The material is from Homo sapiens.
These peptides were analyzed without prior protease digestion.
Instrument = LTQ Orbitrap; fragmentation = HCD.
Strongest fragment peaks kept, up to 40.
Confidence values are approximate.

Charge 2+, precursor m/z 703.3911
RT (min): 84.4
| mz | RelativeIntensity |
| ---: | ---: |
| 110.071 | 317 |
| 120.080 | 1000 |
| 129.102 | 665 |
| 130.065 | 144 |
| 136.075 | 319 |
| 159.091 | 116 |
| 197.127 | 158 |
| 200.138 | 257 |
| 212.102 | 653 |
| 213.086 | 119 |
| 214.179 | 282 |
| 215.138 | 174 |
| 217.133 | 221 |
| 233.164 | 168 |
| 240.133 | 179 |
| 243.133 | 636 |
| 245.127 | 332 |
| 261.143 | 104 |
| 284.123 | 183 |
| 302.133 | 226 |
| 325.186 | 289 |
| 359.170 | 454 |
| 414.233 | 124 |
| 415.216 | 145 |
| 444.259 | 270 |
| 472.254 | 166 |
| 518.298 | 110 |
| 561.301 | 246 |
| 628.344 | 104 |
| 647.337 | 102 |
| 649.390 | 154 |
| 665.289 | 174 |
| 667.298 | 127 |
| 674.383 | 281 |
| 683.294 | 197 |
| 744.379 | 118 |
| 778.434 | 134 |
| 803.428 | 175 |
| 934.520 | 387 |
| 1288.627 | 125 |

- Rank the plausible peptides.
  FPNIGVEKFLEL (99%)

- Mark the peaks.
  120.080 -> Imm-F, 243.133 -> y2-H2O, 359.170 -> b3, 934.520 -> y8, 245.127 -> b2, 325.186 -> PNI internal, 444.259 -> a4, 217.133 -> a2, 472.254 -> b4, 649.390 -> y5, 778.434 -> y6, 414.233 -> GVEK internal, 518.298 -> EKFL internal, 628.344 -> b6, 261.143 -> y2

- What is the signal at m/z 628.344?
  The ion at m/z 628.344 is b6, corresponding to the first 6 residues (FPNIGV), charge 1+.